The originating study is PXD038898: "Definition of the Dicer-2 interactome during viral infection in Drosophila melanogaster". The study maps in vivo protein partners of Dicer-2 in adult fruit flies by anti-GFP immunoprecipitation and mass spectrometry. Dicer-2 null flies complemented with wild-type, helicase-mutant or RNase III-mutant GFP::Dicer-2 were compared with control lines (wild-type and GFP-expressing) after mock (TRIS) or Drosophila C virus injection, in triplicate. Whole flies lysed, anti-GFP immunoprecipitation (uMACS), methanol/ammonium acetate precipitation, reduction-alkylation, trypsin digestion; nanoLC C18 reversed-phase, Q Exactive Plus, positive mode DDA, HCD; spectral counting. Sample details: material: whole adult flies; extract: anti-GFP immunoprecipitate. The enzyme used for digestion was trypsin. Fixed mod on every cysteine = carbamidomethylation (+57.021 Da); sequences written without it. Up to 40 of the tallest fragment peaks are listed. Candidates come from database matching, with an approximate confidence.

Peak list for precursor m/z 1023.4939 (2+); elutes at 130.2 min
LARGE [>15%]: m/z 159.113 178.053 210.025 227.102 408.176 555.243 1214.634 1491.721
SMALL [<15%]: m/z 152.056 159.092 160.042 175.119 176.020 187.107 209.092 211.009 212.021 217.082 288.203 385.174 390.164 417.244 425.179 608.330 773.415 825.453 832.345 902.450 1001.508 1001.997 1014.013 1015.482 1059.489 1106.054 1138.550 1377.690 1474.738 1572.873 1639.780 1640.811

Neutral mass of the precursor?
2044.973 Da, the result of (m/z minus 1.00728) times 2.

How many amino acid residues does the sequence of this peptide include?
It has 16 residues.

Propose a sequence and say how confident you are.
[Acetyl]-TTYFNYPSKELQDELR (firm, 99%)

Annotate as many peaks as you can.
y1 = 175.119; b2-H2O = 227.102; y2 = 288.203; b3-H2O = 390.164; b3 = 408.176; y3 = 417.244; int YFN = 425.179; b4 = 555.243; y6 = 773.415; b6 = 832.345; y7 = 902.450; y10 = 1214.634; y11 = 1377.690; y12-NH3 = 1474.738; y12 = 1491.721

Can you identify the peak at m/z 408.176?
The peak at m/z 408.176 is the ion b3, which here means the first 3 residues (TTY), charge 1+.

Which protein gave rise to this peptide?
Fructose-bisphosphate aldolase (Ald1, P07764), residues 2 to 17; it is shared, with other genes numbering 3.